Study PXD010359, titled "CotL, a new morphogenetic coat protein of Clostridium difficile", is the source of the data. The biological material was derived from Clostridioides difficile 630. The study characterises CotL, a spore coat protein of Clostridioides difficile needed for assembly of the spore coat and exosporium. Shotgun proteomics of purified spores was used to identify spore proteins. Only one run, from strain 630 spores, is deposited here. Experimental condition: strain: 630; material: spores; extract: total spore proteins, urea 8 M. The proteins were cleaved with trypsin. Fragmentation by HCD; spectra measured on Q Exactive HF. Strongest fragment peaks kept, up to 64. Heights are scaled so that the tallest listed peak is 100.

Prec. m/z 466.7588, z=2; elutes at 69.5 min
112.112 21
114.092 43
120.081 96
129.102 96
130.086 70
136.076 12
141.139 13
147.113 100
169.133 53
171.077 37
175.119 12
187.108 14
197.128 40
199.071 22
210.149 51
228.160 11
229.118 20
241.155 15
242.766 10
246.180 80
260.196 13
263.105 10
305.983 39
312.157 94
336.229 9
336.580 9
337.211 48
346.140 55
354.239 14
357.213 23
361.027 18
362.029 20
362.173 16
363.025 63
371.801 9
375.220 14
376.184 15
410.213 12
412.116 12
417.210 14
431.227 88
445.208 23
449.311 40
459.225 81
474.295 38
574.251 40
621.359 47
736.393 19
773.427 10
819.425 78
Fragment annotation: no ion series assigned
Likeliest peptide: not identified